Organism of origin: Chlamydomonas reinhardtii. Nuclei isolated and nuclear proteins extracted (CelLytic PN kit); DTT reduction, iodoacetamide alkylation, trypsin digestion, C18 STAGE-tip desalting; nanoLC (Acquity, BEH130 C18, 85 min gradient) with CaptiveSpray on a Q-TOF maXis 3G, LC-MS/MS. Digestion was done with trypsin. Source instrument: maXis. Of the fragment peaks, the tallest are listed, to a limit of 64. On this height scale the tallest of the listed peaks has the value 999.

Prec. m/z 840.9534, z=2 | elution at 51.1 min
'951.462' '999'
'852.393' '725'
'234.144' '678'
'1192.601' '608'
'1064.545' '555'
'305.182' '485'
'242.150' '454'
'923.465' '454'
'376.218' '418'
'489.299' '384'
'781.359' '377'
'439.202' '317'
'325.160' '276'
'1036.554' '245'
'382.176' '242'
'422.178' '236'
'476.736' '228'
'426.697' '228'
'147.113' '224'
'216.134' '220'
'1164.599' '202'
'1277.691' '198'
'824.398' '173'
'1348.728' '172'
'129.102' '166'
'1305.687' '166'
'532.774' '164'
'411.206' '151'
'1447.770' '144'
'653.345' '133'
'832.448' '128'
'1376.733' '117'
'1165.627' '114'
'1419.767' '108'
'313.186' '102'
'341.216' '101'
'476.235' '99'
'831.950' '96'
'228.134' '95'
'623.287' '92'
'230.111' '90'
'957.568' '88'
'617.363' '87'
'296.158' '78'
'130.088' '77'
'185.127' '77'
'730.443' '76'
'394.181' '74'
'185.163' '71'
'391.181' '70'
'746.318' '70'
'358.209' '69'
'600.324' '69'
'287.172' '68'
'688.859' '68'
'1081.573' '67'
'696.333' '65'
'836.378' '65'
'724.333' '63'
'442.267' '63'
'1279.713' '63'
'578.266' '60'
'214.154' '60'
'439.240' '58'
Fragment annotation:
147.11  y1 +K
234.14  y2 +S
305.18  y3 +A
376.22  y4 +A
489.30  y5 +I
617.36  y6 +Q
730.44  y7 +L
957.57  y10 +GAV
325.16  b3 +(-17.03)-QGR
439.20  b4 +N
623.29  b6 +PS
724.33  b7 +T
781.36  b8 +G
391.18  b8++
852.39  b9 +A
426.70  b9++
951.46  b10 +V
476.24  b10++
1064.55  b11 +L
532.77  b11++
1192.60  b12 +Q
1305.69  b13 +I
653.35  b13++
1376.73  b14 +A
688.86  b14++
1447.77  b15 +A
129.10  y1-H2O
130.09  y1-NH3
216.13  y2-H2O
287.17  y3-H2O
358.21  y4-H2O
600.32  y6-NH3
442.27  y9-NH3++
422.18  b4-NH3
382.18  b8-H2O++
411.21  a4
824.40  a9
923.47  a10
1036.55  a11
1277.69  a13
1348.73  a14
1419.77  a15
831.95  parent-H2O++
832.45  parent-NH3++
185.13  int(IA)
214.15  int(LQ-CO)
228.13  int(GAV)
230.11  int(TGA)
242.15  int(LQ)
313.19  int(QIA)
341.22  int(VLQ)
Peptide: (-17.03)-QGRNPSTGAVLQIAASK (99%)
Modifications: cyclisation to pyroglutamate on the N-terminus; Formula: C71H121N23O24; Monoisotopic mass: 1679.8955 Da; Error: -1.9 ppm; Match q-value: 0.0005; Protein: Uncharacterized protein (CHLRE_06g285401v5, A0A2K3DPX1); Position in protein: 97-113; Neutral mass: 1679.892 Da; Residues the ladder does not order: Q1-R3, P5-S6